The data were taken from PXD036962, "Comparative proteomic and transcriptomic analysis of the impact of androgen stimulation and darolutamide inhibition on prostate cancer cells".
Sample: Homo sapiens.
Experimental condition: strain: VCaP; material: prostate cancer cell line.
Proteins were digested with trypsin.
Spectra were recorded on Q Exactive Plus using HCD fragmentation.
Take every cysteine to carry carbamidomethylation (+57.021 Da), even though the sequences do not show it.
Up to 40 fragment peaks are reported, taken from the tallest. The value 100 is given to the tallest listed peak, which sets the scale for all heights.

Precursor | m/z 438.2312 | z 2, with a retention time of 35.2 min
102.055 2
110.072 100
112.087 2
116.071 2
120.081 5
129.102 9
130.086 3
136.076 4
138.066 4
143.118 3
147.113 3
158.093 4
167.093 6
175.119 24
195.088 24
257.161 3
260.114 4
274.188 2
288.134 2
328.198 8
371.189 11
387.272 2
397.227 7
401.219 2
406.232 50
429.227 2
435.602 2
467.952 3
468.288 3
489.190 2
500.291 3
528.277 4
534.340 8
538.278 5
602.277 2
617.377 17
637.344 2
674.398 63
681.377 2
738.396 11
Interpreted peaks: 175.119 [y_1 +R], 274.188 [y_2 +V], 387.272 [y_3 +L], 534.340 [y_4 +F], 681.377 [y_5 +M[+15.9949]], 738.396 [y_6 +G], 195.088 [b_2 +HG], 489.190 [b_4 +M[+15.9949]F], 602.277 [b_5 +L], 158.093 [y_1-NH3], 257.161 [y_2-NH3], 617.377 [y_5-CH4SO], 674.398 [y_6-CH4SO], 538.278 [b_5-CH4SO], 637.344 [b_6-CH4SO], 167.093 [a_2], 406.232 [prec-CH4SO++], 429.227 [prec-H2O++], 110.072 [Imm-H], 112.087 [Imm-R-NH3], 120.081 [Imm-F]
Putative peptide: HGM[+15.9949]FLVR [near certain, 99%]
Formula: C39H62N12O9S | Monoisotopic mass: 874.4483 Da | Explained intensity: 81% | Backbone bonds with an ion: 6 of 6 | Protein match: Crk-like protein (CRKL, P46109) | Taxon: Homo sapiens | Observed mass: 874.448 Da